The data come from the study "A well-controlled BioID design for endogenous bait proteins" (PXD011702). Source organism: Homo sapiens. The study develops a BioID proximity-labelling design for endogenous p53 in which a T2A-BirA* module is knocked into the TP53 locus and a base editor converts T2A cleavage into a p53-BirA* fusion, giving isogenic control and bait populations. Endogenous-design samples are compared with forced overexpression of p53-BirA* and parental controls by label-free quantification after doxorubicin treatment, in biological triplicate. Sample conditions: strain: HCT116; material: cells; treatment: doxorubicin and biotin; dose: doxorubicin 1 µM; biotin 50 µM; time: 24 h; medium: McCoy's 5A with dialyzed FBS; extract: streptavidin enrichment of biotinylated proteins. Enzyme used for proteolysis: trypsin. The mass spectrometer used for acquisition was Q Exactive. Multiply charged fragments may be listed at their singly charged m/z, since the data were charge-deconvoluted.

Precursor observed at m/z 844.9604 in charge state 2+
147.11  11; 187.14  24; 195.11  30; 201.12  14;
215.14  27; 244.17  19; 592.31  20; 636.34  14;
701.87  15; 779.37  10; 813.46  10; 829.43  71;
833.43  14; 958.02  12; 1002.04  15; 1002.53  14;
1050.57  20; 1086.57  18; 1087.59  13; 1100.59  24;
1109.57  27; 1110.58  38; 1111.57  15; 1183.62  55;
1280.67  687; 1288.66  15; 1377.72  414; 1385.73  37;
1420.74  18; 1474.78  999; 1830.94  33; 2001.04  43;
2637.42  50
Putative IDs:
#1 TLPPPPSGLPFNAQPR (90%)
Modifications: none; Formula: C78H121N21O21; Matched intensity: 83%; Bond coverage: 6 of 15; Organism: Homo sapiens
Explained peaks: {"1474.78": "y14", "1280.67": "y12", "1377.72": "y13", "829.43": "y7", "1183.62": "y11", "195.11": "internal PP", "215.14": "b2", "187.14": "a2", "592.31": "y11^2", "1086.57": "y10"}